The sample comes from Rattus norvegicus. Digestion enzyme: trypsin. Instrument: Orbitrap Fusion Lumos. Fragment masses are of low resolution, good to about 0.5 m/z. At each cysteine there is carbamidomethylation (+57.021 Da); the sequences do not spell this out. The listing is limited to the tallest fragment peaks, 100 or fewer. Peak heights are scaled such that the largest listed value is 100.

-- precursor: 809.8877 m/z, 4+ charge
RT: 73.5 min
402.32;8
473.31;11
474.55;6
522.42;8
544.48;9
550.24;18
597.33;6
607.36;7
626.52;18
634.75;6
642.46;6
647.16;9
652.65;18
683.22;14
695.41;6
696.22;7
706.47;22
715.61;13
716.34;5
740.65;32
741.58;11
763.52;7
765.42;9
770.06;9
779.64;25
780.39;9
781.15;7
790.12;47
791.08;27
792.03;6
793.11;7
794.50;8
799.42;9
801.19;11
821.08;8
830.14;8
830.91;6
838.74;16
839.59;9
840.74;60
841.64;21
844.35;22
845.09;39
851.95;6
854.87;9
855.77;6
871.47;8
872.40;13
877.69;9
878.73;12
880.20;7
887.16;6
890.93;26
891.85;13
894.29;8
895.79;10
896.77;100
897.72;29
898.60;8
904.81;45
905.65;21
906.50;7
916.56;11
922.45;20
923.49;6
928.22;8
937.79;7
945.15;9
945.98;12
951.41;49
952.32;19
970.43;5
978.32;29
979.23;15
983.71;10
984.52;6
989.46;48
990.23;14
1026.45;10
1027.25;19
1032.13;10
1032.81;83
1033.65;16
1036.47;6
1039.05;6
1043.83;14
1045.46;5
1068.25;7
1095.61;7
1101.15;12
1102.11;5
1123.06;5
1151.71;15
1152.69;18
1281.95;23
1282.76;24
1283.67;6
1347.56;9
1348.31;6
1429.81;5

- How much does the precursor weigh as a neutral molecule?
  3235.522 Da, which is the difference m/z − 1.00728 multiplied by 4.

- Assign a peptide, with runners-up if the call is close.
  AAEDYGVTKTDMFQTVDLFEGKDMAAVQR
Confidence: 99%

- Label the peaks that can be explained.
  896.77 -> y_24³⁺, 840.74 -> y_15²⁺, 989.46 -> y_26³⁺, 790.12 -> y_14²⁺, 904.81 -> y_16²⁺, 740.65 -> y_13²⁺, 978.32 -> y_17²⁺, 779.64 -> b_14²⁺, 1282.76 -> b_12, 1281.95 -> b_23²⁺, 706.47 -> b_7, 922.45 -> b_25³⁺, 550.24 -> b_5, 626.52 -> y_11²⁺, 652.65 -> y_17³⁺, 1151.71 -> y_20²⁺ or b_11, 1043.83 -> y_18²⁺, 683.22 -> y_12²⁺, 715.61 -> b_13²⁺, 1101.15 -> y_19²⁺, 473.31 -> y_4, 877.69 -> y_23³⁺, 544.48 -> y_5, 402.32 -> y_3, 821.08 -> b_15-H2O²⁺, 830.14 -> b_15²⁺, 607.36 -> b_6, 1283.67 -> b_12 13C, 1036.47 -> b_10, 1429.81 -> b_13

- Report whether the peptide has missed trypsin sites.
  2 in total, after K9 and K22.

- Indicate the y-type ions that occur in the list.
  y3, y4, y5, y11, y12, y13, y14, y15, y16, y17, y18, y19, y23, y24 and y26.

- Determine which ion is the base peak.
  That peak, m/z 896.77, is y_24³⁺: the last 24 residues (GVTKTDMFQTVDLFEGKDMAAVQR), charge 3+.